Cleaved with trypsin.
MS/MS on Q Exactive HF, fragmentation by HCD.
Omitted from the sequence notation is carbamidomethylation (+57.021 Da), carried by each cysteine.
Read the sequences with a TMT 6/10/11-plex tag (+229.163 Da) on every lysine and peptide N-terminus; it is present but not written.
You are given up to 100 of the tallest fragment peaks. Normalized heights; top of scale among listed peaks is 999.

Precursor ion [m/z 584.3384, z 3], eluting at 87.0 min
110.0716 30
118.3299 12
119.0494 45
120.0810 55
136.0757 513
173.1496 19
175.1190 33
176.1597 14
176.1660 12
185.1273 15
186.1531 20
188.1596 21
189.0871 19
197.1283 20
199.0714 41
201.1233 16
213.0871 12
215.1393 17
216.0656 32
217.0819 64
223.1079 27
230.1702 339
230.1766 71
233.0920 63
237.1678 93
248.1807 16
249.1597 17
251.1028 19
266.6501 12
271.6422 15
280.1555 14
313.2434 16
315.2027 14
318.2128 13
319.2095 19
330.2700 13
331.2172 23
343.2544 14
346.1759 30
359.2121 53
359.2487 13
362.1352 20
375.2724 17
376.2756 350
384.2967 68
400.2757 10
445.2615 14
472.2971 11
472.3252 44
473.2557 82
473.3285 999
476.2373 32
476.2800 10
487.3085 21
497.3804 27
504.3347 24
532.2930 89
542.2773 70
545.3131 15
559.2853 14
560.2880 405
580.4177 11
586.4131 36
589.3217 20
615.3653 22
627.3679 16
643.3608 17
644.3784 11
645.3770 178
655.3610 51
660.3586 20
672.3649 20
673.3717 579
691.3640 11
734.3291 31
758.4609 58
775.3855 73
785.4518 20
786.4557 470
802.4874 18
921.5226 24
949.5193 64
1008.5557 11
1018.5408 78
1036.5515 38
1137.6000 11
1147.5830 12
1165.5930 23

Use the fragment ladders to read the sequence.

The precursor appears at m/z 584.3384 with charge 3+; its neutral mass is 1749.993 Da.

Starting from water plus a proton (19.018), the y series reads from the C-terminus:
y1 376.2756: +357.2578 = K(+229.16)
y2 473.3285: +97.0529 = P
y3 586.4131: +113.0846 = L/I
y5 802.4874: +216.0743 = a gap that could be D + T, or E + S
Last y ion to whole peptide (MH+): 948.51 = a gap, not read here

Stepping through the b ions from the N-terminus, beginning from a proton (1.007):
b1 359.2121: +358.2048 = E with the terminal +229.16
b2 473.2557: +114.0436 = N
b3 560.2880: +87.0323 = S
b4 673.3717: +113.0837 = L/I
b5 786.4557: +113.0840 = L/I
b6 949.5193: +163.0636 = Y
b7 1036.5515: +87.0322 = S
b8 1165.5930: +129.0415 = E
The last b ion falls 567.40 short of MH+ minus water, which corresponds to a gap, not read here

Result: ENSLLYSEIPK, 1749.992 Da (calculated). Note that the steps do not separate L from I.

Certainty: 0.99
Annotated peaks: Imm-Y (136.08), internal SE-CO (189.09), internal SE-H2O (199.07), internal SL (201.12), internal SE (217.08), internal YS-CO (223.11), whole tag (230.17), internal YS-H2O (233.09), y2^2 (237.17), internal YS (251.10), a1 (331.22), b1 (359.21), y1-NH3 (359.25), y1 (376.28), a2 (445.26), b2 (473.26), y2 (473.33), a3 (532.29), b3-H2O (542.28), b3 (560.29), y3 (586.41), a4 (645.38), b4-H2O (655.36), b4 (673.37), a5 (758.46), b5 (786.46), y5 (802.49), a6 (921.52), b6 (949.52), a7 (1008.56), b7-H2O (1018.54), b7 (1036.55), a8 (1137.60), b8-H2O (1147.58), b8 (1165.59)